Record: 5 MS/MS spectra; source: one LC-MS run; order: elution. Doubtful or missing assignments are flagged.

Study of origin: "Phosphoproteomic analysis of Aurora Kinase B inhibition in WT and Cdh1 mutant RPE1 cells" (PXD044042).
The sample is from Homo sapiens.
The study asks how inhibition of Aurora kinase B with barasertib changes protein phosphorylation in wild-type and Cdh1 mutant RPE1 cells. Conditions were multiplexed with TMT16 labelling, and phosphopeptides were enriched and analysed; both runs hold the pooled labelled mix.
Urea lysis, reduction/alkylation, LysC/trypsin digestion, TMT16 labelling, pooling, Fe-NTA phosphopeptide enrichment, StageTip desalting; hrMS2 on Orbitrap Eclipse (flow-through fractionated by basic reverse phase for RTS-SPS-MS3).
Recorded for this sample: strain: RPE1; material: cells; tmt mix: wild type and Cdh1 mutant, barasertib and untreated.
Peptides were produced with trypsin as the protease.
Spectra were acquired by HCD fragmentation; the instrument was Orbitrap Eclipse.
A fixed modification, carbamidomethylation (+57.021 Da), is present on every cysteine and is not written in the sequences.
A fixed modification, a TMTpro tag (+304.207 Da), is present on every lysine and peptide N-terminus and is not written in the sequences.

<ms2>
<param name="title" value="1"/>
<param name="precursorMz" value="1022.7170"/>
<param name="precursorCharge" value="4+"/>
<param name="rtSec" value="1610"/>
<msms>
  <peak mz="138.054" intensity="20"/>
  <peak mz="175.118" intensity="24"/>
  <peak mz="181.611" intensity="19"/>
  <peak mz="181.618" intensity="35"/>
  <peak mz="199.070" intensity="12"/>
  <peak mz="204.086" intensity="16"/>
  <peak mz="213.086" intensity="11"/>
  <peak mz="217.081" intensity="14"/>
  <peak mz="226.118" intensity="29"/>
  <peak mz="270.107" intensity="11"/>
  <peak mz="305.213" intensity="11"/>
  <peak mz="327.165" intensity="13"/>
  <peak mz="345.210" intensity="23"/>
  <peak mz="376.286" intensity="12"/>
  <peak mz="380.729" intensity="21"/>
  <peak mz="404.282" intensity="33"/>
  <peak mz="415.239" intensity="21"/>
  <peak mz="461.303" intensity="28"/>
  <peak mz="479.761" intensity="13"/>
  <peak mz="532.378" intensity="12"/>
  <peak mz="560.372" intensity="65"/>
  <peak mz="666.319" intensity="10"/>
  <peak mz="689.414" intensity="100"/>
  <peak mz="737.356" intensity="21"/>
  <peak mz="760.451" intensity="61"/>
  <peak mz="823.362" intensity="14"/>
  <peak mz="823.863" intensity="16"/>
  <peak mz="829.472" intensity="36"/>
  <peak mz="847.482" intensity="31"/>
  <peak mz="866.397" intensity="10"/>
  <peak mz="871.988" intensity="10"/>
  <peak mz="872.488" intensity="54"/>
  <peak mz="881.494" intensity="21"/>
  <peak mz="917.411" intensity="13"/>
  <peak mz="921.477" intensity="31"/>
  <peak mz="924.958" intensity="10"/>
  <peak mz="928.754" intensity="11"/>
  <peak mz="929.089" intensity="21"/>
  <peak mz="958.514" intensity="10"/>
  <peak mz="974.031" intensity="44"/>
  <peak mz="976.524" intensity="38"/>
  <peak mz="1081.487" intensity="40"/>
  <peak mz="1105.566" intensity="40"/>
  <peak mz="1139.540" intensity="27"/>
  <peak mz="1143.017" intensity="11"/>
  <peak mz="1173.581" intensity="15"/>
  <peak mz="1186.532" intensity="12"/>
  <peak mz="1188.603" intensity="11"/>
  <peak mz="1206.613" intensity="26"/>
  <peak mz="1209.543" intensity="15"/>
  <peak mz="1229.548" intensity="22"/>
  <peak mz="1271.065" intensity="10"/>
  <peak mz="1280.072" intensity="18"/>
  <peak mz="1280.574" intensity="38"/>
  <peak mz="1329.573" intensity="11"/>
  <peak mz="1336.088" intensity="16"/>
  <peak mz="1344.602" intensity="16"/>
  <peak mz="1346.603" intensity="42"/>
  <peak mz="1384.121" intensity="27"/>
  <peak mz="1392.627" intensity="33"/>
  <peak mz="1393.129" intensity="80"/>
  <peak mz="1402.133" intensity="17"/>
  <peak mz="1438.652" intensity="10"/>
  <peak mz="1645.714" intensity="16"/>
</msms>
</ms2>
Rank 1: VGVEASEETPQTSSSSARPGT[Phospho]PSDHQSQEASQFER - 0.35; or VGVEASEETPQTSS[Phospho]SSARPGTPSDHQSQEASQFER - 0.15; or VGVEASEETPQTSSS[Phospho]SARPGTPSDHQSQEASQFER - 0.15; or VGVEASEETPQTS[Phospho]SSSARPGTPSDHQSQEASQFER - 0.15; or anything else - 0.20
Peak labels for the first candidate:
ion	m/z
y1	175.118
y3++	226.118
y5	666.319
y6	737.356
y7	866.397
y9	1081.487
y10	1209.543
y11	1346.603
y14	1645.714
y14++	823.362
b1	404.282
b2	461.303
b3	560.372
b4	689.414
b5	760.451
b6	847.482
b7	976.524
b8	1105.566
b9	1206.613
y11-NH3	1329.573
y23-H3PO4++	1229.548
y24-H3PO4++	1280.072
y26-H3PO4++	1392.627
b6-H2O	829.472
b7-H2O	958.514
b9-H2O	1188.603
a1	376.286
a3	532.378
int(SE-H2O)	199.070
int(SE)	217.081
int(TPQ)	327.165
whole tag	305.213
y14++ iso1	823.863
y24-H3PO4++ iso1	1280.574
y26-H3PO4++ iso1	1393.129

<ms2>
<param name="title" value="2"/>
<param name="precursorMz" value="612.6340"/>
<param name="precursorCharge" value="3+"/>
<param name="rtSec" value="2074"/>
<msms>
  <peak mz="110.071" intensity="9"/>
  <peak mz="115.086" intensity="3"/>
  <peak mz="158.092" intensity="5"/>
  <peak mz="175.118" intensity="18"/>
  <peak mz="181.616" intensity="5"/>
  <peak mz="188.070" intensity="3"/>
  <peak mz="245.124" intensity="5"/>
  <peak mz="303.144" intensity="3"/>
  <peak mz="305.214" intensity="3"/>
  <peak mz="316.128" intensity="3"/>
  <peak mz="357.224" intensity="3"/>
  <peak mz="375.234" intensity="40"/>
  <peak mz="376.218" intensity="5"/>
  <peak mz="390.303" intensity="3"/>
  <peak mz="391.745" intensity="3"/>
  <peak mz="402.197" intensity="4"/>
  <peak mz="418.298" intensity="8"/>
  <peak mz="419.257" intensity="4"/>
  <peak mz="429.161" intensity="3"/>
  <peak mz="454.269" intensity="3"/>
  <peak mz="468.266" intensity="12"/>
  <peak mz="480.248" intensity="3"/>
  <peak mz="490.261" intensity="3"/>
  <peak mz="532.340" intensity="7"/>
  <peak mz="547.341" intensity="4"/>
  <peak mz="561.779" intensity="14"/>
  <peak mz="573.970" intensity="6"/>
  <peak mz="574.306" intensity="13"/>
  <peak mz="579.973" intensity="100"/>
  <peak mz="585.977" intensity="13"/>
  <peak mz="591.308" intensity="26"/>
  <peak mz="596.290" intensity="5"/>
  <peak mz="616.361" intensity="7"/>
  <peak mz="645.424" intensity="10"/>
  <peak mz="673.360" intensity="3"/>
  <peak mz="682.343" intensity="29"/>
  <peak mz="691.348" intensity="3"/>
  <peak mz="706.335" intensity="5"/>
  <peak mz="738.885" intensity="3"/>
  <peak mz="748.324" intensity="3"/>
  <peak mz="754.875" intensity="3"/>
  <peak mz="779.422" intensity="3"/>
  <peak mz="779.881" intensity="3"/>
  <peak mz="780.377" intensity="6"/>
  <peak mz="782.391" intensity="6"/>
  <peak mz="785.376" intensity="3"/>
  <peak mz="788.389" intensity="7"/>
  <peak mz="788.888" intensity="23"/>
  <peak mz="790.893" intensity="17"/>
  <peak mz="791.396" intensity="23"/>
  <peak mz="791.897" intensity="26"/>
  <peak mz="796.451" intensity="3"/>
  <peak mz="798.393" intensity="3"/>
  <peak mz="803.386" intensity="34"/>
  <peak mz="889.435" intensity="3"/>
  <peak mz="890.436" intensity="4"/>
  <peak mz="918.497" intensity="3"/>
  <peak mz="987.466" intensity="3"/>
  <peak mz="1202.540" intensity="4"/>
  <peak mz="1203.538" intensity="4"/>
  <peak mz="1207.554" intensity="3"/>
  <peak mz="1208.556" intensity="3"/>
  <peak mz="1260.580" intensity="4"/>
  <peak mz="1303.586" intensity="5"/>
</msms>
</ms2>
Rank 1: LES[Phospho]YRPDTDLSR - 0.99
Chemical formula: C69[13C]7H124N19[15N]2O29P | Intensity explained: 60% | Order taken from the database: L10-S11
Peak labels:
ion	m/z
y1	175.118
y3	375.234
y4	490.261
y5	591.308
y6	706.335
y7	803.386
y7++	402.197
y8++	480.248
y9++	561.779
b1	418.298
b2	547.341
y1-NH3	158.092
y2-NH3	245.124
y3-H2O	357.224
y7-H2O	785.376
y10-H3PO4++	596.290
b3-H3PO4	616.361
b4-H3PO4	779.422
b5-H3PO4++	468.266
b7-H3PO4++	574.306
b9-H3PO4++	682.343
b10-H3PO4++	738.885
a1	390.303
prec-H3PO4+++	579.973
int(PDTD)	429.161
whole tag	305.214

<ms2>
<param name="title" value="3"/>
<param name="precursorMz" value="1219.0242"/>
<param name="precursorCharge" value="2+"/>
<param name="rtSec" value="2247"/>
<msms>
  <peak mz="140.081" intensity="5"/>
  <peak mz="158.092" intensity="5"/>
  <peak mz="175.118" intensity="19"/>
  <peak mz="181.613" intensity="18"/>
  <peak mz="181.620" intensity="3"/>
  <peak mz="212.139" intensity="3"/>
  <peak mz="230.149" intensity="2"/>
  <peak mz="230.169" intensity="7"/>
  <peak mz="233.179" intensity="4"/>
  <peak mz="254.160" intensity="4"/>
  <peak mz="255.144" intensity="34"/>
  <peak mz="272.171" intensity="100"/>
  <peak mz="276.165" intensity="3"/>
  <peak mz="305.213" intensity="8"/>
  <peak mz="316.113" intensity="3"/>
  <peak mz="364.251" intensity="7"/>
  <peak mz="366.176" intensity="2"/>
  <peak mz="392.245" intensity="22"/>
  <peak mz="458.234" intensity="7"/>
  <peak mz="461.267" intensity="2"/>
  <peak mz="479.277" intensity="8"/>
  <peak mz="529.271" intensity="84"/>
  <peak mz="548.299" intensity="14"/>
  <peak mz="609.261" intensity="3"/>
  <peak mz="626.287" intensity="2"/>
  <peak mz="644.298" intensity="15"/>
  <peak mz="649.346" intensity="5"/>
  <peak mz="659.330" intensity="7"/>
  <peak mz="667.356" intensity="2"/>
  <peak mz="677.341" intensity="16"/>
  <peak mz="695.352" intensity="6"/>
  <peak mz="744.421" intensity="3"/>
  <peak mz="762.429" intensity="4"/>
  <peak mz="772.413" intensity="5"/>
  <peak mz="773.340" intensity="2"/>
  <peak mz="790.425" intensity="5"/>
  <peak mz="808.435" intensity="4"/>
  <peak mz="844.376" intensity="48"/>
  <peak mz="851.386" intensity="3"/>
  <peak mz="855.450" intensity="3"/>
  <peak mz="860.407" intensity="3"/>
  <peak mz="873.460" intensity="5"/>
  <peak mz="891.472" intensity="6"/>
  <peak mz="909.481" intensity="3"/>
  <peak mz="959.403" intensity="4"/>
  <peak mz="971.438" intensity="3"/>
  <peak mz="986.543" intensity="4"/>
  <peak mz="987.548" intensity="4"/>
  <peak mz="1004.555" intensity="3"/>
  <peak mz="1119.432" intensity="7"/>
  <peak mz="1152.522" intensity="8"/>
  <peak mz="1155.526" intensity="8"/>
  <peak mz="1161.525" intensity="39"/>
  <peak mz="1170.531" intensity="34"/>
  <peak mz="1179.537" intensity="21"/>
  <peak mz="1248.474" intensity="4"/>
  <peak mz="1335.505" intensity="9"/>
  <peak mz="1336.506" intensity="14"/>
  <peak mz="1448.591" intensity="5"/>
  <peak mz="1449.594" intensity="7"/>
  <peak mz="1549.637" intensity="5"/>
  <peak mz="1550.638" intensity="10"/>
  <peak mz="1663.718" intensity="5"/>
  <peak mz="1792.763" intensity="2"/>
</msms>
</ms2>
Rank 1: SSS[Phospho]EITLSECDAEDAGEPR - 0.80; or SSSEIT[Phospho]LSECDAEDAGEPR - 0.15
Peak labels for the first candidate:
ion	m/z
y1	175.118
y2	272.171
y4	458.234
y5	529.271
y6	644.298
y7	773.340
y8	844.376
y9	959.403
y10	1119.432
y11	1248.474
y12	1335.505
y13	1448.591
y14	1549.637
b1	392.245
b2	479.277
y1-NH3	158.092
y2-H2O	254.160
y2-NH3	255.144
y6-H2O	626.287
b2-H2O	461.267
b3-H3PO4	548.299
b4-H3PO4	677.341
b5-H3PO4	790.425
b6-H3PO4	891.472
b6-H2O	971.438
b7-H3PO4	1004.555
a1	364.251
int(DAE)	316.113
whole tag	305.213
y12 iso1	1336.506
y13 iso1	1449.594

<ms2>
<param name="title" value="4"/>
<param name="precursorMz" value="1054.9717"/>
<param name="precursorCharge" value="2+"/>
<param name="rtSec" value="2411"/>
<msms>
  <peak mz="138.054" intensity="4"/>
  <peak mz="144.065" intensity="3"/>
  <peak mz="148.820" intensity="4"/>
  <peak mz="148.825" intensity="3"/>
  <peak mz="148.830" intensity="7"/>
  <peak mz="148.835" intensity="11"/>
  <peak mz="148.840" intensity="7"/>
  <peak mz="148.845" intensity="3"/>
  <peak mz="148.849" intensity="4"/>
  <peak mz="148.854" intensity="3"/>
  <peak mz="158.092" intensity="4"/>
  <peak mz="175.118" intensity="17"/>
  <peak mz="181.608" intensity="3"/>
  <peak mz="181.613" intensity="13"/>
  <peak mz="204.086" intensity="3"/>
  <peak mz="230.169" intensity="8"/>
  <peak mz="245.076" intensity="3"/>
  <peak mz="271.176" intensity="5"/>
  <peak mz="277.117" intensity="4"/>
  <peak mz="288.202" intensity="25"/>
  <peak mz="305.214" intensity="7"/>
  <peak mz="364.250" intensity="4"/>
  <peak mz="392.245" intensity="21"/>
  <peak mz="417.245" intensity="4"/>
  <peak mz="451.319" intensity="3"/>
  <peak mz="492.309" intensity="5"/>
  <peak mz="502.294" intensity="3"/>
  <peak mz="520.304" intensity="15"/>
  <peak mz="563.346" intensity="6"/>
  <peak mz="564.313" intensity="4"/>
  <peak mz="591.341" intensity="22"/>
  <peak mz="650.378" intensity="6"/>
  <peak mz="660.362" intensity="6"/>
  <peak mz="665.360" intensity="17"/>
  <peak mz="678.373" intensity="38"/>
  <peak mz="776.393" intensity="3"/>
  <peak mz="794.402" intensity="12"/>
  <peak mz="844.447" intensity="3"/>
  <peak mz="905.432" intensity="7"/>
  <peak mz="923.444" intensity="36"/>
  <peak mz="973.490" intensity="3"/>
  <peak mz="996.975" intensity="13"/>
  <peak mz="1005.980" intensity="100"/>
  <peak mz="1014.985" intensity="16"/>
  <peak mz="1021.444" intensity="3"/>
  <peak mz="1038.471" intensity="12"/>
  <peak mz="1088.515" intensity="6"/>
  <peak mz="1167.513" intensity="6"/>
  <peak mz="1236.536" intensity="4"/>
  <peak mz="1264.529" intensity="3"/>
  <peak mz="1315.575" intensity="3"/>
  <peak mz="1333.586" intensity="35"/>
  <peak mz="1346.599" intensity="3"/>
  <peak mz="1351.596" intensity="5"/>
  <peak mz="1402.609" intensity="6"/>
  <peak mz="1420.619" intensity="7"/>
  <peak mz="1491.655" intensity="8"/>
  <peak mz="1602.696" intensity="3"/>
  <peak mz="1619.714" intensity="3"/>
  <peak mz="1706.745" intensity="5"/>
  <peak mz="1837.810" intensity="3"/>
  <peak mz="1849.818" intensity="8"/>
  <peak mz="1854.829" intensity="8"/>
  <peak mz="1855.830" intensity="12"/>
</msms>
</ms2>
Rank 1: SQASPS[Phospho]EDEETFELR - 0.95
Chemical formula: C79[13C]7H135N20[15N]2O37P | Intensity explained: 74% | Order taken from the database: P5-S6
Peak labels:
ion	m/z
y1	175.118
y2	288.202
y3	417.245
y4	564.313
y5	665.360
y6	794.402
y7	923.444
y8	1038.471
y9	1167.513
b1	392.245
b2	520.304
b3	591.341
b4	678.373
y1-NH3	158.092
y2-NH3	271.176
y6-H2O	776.393
y7-H2O	905.432
y8-NH3	1021.444
y10-H3PO4	1236.536
y11-H3PO4	1333.586
y12-H3PO4	1420.619
y13-H3PO4	1491.655
y14-H3PO4	1619.714
b2-H2O	502.294
b4-H2O	660.362
b6-H3PO4	844.447
b7-H3PO4	973.490
b8-H3PO4	1088.515
b10-H3PO4	1346.599
a1	364.250
a2	492.309
a3	563.346
a4	650.378
prec-H3PO4++	1005.980
int(ED)	245.076
int(FE)	277.117
whole tag	305.214

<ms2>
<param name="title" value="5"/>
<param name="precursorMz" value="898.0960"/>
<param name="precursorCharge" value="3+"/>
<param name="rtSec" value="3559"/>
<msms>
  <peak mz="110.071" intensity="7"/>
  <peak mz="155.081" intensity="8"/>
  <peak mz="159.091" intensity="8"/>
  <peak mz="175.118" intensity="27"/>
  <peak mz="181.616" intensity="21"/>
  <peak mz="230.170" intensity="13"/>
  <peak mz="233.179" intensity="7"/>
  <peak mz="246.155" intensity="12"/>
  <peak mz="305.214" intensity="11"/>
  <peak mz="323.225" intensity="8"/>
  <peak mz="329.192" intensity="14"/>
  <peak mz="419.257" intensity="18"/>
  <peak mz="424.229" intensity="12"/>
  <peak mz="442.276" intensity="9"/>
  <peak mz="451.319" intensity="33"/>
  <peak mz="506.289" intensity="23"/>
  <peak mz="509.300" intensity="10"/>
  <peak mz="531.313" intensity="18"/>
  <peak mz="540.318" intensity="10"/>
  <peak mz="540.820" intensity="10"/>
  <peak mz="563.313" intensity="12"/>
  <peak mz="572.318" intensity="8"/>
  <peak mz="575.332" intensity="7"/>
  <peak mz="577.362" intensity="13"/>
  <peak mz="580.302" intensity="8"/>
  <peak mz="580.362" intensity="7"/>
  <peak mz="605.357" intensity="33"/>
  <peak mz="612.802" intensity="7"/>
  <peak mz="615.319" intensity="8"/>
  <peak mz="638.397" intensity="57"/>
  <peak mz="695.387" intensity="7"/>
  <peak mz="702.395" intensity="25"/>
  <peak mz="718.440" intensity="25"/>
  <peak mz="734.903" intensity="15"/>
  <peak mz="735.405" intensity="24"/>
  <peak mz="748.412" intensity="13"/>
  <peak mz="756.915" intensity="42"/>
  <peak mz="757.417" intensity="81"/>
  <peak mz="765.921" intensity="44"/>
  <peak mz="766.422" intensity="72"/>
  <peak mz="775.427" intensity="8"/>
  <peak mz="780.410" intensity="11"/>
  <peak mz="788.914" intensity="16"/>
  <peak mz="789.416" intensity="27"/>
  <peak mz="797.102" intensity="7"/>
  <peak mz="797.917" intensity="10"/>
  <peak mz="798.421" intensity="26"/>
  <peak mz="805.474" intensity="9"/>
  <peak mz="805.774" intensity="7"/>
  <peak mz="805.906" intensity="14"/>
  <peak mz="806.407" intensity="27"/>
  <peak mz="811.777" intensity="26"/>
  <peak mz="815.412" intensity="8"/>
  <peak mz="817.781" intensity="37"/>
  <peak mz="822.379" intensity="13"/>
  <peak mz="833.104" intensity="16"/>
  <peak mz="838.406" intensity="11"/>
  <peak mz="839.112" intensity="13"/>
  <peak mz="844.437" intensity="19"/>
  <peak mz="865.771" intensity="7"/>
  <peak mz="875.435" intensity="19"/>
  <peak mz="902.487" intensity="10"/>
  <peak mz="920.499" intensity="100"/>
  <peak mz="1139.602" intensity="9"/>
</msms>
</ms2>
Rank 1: NSVLSDPGLDS[Phospho]PRTS[Phospho]PVIM[Oxidation]AR - 0.60; or NSVLSDPGLDS[Phospho]PRT[Phospho]SPVIM[Oxidation]AR - 0.35
Peak labels for the first candidate:
ion	m/z
y1	175.118
y2	246.155
y6	702.395
b1	419.257
b2	506.289
b3	605.357
b4	718.440
b5	805.474
b6	920.499
y3-CH4SO	329.192
y4-CH4SO	442.276
y6-CH4SO	638.397
y10-H3PO4++	563.313
b6-H2O	902.487
a3	577.362
whole tag	305.214